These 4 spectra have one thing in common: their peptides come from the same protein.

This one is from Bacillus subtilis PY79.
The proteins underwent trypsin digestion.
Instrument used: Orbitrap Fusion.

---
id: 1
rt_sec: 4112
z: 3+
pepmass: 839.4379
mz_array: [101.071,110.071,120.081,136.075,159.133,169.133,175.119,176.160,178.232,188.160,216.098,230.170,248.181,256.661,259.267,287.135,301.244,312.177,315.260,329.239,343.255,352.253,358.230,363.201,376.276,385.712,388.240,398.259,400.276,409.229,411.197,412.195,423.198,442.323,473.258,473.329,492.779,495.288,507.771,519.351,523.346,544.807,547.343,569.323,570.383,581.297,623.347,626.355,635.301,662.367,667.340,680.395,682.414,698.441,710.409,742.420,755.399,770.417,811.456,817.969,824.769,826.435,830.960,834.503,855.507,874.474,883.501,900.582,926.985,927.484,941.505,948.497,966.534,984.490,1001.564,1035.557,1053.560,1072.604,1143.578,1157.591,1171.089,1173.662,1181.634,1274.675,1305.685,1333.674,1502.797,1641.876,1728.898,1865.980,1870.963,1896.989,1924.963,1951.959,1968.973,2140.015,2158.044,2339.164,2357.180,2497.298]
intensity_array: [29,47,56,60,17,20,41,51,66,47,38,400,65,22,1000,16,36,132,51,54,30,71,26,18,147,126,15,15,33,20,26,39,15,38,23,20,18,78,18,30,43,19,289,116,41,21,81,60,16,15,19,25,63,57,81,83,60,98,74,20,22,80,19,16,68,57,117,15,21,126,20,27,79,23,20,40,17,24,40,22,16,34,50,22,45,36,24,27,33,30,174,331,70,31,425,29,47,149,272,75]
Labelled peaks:
mz,ion
376.276,y1 +K[TMT6plex]
523.346,y2 +F
626.355,y3 +C
755.399,y4 +E
826.435,y5 +A
927.484,y6 +T
358.230,b1 +[TMT6plex]-Q
495.288,b2 +H
623.347,b3 +Q
312.177,b3^2+
770.417,b4 +F
385.712,b4^2+
883.501,b5 +I
492.779,b6^2+ +T
1728.898,y13-18
966.534,b6-18
1053.560,b7-18
1181.634,b8-18
742.420,a4
855.507,a5
101.071,imm Q
110.071,imm H
120.081,imm F
136.075,imm Y
230.170,tag ion
Best candidate: [TMT6plex]-QHQFITSQYNITAECFK[TMT6plex]
Match confidence: 99%

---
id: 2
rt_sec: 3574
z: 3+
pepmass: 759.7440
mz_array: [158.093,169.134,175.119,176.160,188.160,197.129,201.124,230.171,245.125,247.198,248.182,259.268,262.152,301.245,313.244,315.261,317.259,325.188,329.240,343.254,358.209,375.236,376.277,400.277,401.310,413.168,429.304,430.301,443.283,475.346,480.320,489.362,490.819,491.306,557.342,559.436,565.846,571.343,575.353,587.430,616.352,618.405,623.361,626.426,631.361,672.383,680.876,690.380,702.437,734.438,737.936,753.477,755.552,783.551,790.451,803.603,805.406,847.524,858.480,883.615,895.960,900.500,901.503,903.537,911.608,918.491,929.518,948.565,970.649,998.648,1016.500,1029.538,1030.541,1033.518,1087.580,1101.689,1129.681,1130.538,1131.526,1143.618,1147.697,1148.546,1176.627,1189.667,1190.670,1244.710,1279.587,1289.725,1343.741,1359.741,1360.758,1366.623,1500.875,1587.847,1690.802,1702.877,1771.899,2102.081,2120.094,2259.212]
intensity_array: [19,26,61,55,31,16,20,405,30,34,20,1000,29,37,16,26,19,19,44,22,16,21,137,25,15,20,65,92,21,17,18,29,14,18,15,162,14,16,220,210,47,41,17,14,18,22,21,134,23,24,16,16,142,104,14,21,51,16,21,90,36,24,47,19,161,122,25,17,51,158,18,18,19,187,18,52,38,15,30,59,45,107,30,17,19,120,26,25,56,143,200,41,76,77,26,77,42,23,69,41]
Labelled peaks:
mz,ion
175.119,y1 +R
262.152,y2 +S
375.236,y3 +I
575.353,y5 +SI
690.380,y6 +D
805.406,y7 +D
918.491,y8 +I
1033.518,y9 +D
1148.546,y10 +N[Deamidated]
1279.587,y11 +M
1366.623,y12 +S
1690.802,y15 +PVQ
587.430,b1 +[TMT6plex]-K[TMT6plex]
783.551,b3 +PV
911.608,b4 +Q
998.648,b5 +S
1129.681,b6 +M
1244.710,b7 +N[Deamidated]
1359.741,b8 +D
1587.847,b10 +ID
1702.877,b11 +D
158.093,y1-17
245.125,y2-17
358.209,y3-17
557.342,y5-18
1016.500,y9-17
1130.538,y10-18
1131.526,y10-17
490.819,b5-18^2+
1771.899,b12-18
559.436,a1
755.552,a3
883.615,a4
970.649,a5
1101.689,a6
169.134,int(PV-28)
197.129,int(PV)
201.124,int(SI)
325.188,int(PVQ)
230.171,tag ion
Best candidate: [TMT6plex]-K[TMT6plex]PVQSMN[Deamidated]DIDDSIISR
Match confidence: 99%

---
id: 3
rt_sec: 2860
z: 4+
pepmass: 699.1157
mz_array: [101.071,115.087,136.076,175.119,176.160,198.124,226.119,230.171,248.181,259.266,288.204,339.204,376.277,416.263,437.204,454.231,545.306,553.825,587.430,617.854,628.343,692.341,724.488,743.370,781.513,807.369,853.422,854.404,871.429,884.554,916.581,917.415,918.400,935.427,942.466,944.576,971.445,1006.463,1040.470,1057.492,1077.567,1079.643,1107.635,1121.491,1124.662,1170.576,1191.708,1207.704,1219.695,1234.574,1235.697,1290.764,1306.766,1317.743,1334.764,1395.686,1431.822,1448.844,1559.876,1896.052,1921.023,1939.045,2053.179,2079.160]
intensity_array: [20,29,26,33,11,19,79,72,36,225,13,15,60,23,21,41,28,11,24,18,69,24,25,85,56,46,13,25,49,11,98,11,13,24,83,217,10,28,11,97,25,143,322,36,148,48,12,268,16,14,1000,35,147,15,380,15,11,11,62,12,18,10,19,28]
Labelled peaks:
mz,ion
175.119,y1 +R
288.204,y2 +L
416.263,y3 +Q
545.306,y4 +E
692.341,y5 +M[Oxidation]
807.369,y6 +D
935.427,y7 +Q
1006.463,y8 +A
1121.491,y9 +D
1234.574,y10 +L
587.430,b1 +[TMT6plex]-K[TMT6plex]
724.488,b2 +H
781.513,b3 +G
944.576,b4 +Y
1107.635,b5 +Y
1235.697,b6 +Q
1334.764,b7 +V
1431.822,b8 +P
1559.876,b9 +Q
628.343,y5-64
743.370,y6-64
871.429,y7-64
917.415,y7-18
918.400,y7-17
942.466,y8-64
1057.492,y9-64
1170.576,y10-64
1395.686,y12-64
1317.743,b7-17
916.581,a4
1079.643,a5
1207.704,a6
1306.766,a7
198.124,int(PQ-28)
226.119,int(PQ)
339.204,int(PQL)
454.231,int(PQLD)
101.071,imm Q
136.076,imm Y
230.171,tag ion
Best candidate: [TMT6plex]-K[TMT6plex]HGYYQVPQLDAQDM[Oxidation]EQLR
Match confidence: 99%

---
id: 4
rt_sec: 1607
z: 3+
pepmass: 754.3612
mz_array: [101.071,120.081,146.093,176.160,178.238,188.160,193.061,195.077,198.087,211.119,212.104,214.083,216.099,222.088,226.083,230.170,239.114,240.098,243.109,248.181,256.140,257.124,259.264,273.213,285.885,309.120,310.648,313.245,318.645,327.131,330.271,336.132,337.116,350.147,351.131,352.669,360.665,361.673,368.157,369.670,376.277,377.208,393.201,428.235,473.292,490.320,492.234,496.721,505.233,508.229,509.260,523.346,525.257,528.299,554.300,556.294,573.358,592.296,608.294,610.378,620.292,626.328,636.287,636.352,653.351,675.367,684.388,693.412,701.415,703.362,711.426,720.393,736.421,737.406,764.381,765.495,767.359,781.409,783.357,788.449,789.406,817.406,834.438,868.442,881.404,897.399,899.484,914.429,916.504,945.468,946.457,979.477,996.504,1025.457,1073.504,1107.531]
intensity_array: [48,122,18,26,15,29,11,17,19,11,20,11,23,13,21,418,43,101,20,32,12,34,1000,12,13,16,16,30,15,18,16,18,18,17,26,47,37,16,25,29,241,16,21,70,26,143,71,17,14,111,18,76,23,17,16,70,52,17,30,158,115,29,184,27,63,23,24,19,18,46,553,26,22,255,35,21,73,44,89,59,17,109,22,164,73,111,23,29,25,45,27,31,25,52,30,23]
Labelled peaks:
mz,ion
376.277,y1 +K[TMT6plex]
490.320,y2 +N
653.351,y3 +M[Dioxidation]
781.409,y4 +Q
868.442,y5 +S
996.504,y6 +Q
377.208,b1 +[TMT6plex]-M[Oxidation]
492.234,b2 +D
620.292,b3 +Q
767.359,b4 +F
881.404,b5 +N
473.292,y2-17
764.381,y4-17
979.477,y6-17
1107.531,y7-17
428.235,b2-64
556.294,b3-64
703.362,b4-64
817.406,b5-64
945.468,b6-64
592.296,a3
101.071,imm Q
120.081,imm F
230.170,tag ion
Best candidate: [TMT6plex]-M[Oxidation]DQFNQQQQSQM[Dioxidation]NK[TMT6plex]
Match confidence: 90%

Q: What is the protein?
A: Spore coat protein F-like protein YhcQ (yhcQ, P54601).

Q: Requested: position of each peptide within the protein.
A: MDQFNQQQQSQMNK (1-14), QHQFITSQYNITAECFK (65-81), KPVQSMNDIDDSIISR (112-127), KHGYYQVPQLDAQDMEQLR (176-194).

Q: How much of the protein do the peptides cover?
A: Coverage: 66 of 217 residues, 30%.